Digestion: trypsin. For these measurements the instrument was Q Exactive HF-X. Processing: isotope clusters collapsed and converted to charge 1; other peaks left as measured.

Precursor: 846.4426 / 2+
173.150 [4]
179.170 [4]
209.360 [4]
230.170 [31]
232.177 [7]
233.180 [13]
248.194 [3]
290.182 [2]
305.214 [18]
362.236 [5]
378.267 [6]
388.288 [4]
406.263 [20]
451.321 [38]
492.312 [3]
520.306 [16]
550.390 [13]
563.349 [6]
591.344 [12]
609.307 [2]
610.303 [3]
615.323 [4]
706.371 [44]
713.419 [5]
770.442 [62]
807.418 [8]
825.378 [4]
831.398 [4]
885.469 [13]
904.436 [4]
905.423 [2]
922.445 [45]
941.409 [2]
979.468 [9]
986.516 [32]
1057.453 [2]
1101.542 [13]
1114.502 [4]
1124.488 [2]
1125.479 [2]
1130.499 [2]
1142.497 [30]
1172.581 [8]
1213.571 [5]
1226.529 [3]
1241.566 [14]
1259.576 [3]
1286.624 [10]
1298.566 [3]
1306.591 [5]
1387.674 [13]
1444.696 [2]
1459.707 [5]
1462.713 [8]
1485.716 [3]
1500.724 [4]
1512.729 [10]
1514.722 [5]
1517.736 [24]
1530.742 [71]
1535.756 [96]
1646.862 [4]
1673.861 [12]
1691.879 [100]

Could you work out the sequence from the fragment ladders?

Charge 2+ and m/z 846.4426 put the neutral mass of the precursor at 1690.871 Da.

y series, read from the C-terminus, beginning at water plus a proton (19.018):
y1 451.321: +432.303 = K(+304.21)
y2 550.390: +99.069 = V
y3 713.419: +163.029 = M(+31.99)
y4 770.442: +57.023 = G
y5 885.469: +115.027 = D
y6 986.516: +101.047 = T
y7 1101.542: +115.026 = D
y8 1172.581: +71.039 = A
y9 1286.624: +114.043 = N
Beyond the last y ion, up to the whole peptide (MH+): 405.25 = T with the terminal +304.21

With a proton (1.007) as the starting point, the b ladder from the N-terminus reads:
b1 406.263: +405.256 = T with the terminal +304.21
b2 520.306: +114.043 = N
b3 591.344: +71.038 = A
b4 706.371: +115.027 = D
b5 807.418: +101.047 = T
b6 922.445: +115.027 = D
b7 979.468: +57.023 = G
b8 1142.497: +163.029 = M(+31.99)
b9 1241.566: +99.069 = V
Subtract the last b ion from the whole peptide (MH+, less water): 432.30 = K(+304.21)

The peptide in the match is [+304.2071]-TNADTDGM[+31.9898]VK[+304.2071], at 1690.869 Da by calculation.

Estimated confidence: 90%
Peak annotations: 451.321 is y1 | 550.390 is y2 | 713.419 is y3 | 770.442 is y4 | 885.469 is y5 | 986.516 is y6 | 1101.542 is y7 | 1172.581 is y8 | 1286.624 is y9 | 406.263 is b1 | 520.306 is b2 | 591.344 is b3 | 706.371 is b4 | 807.418 is b5 | 922.445 is b6 | 979.468 is b7 | 1142.497 is b8 | 1241.566 is b9 | 904.436 is b6-H2O | 905.423 is b6-NH3 | 1124.488 is b8-H2O | 1125.479 is b8-NH3 | 378.267 is a1 | 492.312 is a2 | 563.349 is a3 | 1114.502 is a8 | 1213.571 is a9 | 1691.879 is precursor | 305.214 is whole tag